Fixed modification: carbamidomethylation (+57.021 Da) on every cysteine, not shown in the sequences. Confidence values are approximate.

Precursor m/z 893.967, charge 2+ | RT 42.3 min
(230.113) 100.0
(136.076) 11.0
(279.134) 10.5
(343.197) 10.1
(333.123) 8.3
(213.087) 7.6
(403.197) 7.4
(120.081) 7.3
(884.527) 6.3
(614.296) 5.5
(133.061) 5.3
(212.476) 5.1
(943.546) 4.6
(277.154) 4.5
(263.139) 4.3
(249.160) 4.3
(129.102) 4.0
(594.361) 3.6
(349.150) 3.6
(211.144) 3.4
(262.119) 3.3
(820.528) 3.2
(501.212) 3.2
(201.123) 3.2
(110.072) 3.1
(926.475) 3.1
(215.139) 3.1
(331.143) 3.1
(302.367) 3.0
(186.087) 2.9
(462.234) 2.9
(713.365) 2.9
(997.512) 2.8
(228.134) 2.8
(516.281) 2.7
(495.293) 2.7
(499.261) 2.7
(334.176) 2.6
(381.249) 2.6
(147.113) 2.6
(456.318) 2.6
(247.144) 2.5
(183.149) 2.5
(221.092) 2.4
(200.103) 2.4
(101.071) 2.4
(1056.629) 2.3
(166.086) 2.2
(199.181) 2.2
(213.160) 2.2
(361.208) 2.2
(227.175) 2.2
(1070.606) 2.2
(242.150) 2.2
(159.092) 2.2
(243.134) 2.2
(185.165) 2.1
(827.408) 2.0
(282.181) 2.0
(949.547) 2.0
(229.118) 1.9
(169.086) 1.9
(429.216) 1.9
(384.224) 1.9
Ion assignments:
y1	133.061
y2	230.113
y3	343.197
b2	186.087
b3	333.123
b5	501.212
b6	614.296
b7	713.365
b8	827.408
b9	926.475
b10	997.512
y2-NH3	213.087
internal LP-CO	183.149
internal IV-CO	185.165
internal LP	211.144
internal IV	213.160
internal GY	221.092
internal VQ	228.134
internal YL-CO	249.160
internal YL	277.154
internal PAI	282.181
internal GYL	334.176
internal QGY	349.150
internal PAIV	381.249
internal VNVA	384.224
internal M[Oxidation]PAI	429.216
internal QGYL	462.234
internal PAIVN	495.293
internal PAIVNV	594.361
imm Q	101.071
imm Y	136.076
Ranking:
- NAM[Oxidation]PAIVNVAVQGYLPN: 0.90
Explained intensity: 66%
Termini: one end was not made by the enzyme
Order not fixed by the main ion series: N1-A2, P4-A5, V11-Y14

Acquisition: The specimen is from Legionella pneumophila. Protein digestion was performed with trypsin. Fragmentation: HCD; instrument: Q Exactive.